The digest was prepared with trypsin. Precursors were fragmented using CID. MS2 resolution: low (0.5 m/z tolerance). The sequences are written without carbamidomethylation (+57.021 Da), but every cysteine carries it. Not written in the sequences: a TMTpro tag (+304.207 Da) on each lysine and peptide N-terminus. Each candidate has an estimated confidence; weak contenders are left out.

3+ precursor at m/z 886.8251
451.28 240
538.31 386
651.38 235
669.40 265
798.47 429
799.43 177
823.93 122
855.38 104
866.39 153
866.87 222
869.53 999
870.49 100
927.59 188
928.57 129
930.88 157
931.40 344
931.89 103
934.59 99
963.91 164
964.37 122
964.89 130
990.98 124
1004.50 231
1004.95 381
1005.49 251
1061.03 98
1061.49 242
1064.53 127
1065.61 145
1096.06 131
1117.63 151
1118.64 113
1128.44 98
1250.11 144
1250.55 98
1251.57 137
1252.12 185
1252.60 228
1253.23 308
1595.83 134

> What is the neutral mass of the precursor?
First m/z − 1.00728, then × 3: 2657.453 Da.

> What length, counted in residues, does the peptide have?
18 residues.

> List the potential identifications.
  VGLTSEILNSFEHEFLSK (firm)

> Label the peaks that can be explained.
451.28 -> y1, 538.31 -> y2, 651.38 -> y3, 798.47 -> y4, 927.59 -> y5, 1064.53 -> y6, 1128.44 -> y17^2, 1117.63 -> b8, 866.87 -> b13^2, 931.40 -> b14^2, 1004.95 -> b15^2, 1061.49 -> b16^2, 1096.06 -> b17-17^2 or b17-18^2, 799.43 -> y4 iso1, 928.57 -> y5 iso1, 1118.64 -> b8 iso1